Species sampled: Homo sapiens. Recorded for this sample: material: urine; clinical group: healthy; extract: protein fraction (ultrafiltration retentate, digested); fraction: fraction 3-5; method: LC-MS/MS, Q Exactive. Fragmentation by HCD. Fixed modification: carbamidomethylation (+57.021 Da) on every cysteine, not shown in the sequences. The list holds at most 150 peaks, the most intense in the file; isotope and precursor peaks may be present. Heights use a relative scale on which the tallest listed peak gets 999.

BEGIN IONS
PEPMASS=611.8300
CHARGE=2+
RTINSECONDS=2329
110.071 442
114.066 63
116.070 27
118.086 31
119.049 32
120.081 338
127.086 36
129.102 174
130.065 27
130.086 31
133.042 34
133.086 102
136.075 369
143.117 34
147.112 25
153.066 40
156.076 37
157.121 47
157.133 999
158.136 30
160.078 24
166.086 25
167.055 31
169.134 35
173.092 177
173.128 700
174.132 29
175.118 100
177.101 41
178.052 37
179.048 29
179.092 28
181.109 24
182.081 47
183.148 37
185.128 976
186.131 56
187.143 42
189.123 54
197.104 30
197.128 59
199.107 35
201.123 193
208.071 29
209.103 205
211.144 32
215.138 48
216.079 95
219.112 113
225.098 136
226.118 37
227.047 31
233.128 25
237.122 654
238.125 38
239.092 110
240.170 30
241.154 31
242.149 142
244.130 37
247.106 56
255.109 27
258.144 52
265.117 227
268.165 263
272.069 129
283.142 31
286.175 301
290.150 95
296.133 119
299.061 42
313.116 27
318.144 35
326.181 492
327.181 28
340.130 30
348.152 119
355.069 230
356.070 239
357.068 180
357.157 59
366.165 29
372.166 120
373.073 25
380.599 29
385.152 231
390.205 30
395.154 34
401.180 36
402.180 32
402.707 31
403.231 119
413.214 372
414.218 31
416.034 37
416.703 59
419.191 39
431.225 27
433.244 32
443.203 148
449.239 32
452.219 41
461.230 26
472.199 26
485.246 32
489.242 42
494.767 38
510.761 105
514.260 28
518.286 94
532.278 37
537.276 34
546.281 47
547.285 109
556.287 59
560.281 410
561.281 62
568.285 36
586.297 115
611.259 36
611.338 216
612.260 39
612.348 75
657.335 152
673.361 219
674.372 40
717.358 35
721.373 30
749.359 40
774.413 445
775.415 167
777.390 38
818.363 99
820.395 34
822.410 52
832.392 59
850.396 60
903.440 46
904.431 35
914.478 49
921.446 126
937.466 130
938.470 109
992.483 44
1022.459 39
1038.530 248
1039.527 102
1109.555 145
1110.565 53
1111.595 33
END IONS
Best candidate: IATYTLFSHAV
ID confidence: 99%
PTMs: none
Calculated mass: 1221.6394 Da
Error: +5.0 ppm
Share of listed intensity explained: 57%
Cleavages seen: 10 of 10
Protein: Cadherin-1 (CDH1, P12830)
Location: 225-235
Order taken from the database: none
Annotated peaks:
m/z 110.07: imm(H)
m/z 118.09: y1
m/z 120.08: imm(F)
m/z 136.08: imm(Y)
m/z 157.13: a2
m/z 158.14: a2 M+1
m/z 173.09: int(AT)
m/z 181.11: int(HA-CO)
m/z 185.13: b2
m/z 186.13: b2 M+1
m/z 187.14: int(TL-CO)
m/z 189.12: y2
m/z 197.10: int(SH-CO)
m/z 197.13: int(TL-H2O)
m/z 209.10: int(HA)
m/z 215.14: int(TL)
m/z 225.10: int(SH)
m/z 237.12: int(TY-CO)
m/z 238.13: int(TY-CO) M+1
m/z 247.11: int(TY-H2O)
m/z 265.12: int(TY)
m/z 268.17: b3-H2O
m/z 286.18: b3
m/z 296.13: int(SHA)
m/z 326.18: y3
m/z 327.18: y3 M+1
m/z 348.15: int(TYT-H2O)
m/z 366.17: int(TYT)
m/z 372.17: int(FSH)
m/z 413.21: y4
m/z 414.22: y4 M+1
m/z 431.23: b4-H2O
m/z 443.20: int(FSHA)
m/z 449.24: b4
m/z 485.25: int(LFSH)
m/z 510.76: y9-H2O 2+
m/z 532.28: b5-H2O
m/z 546.28: y10-H2O 2+
m/z 560.28: y5
m/z 561.28: y5 M+1
m/z 673.36: y6
m/z 774.41: y7
m/z 775.42: y7 M+1
m/z 1038.53: y9
m/z 1039.53: y9 M+1
m/z 1109.56: y10
m/z 1110.57: y10 M+1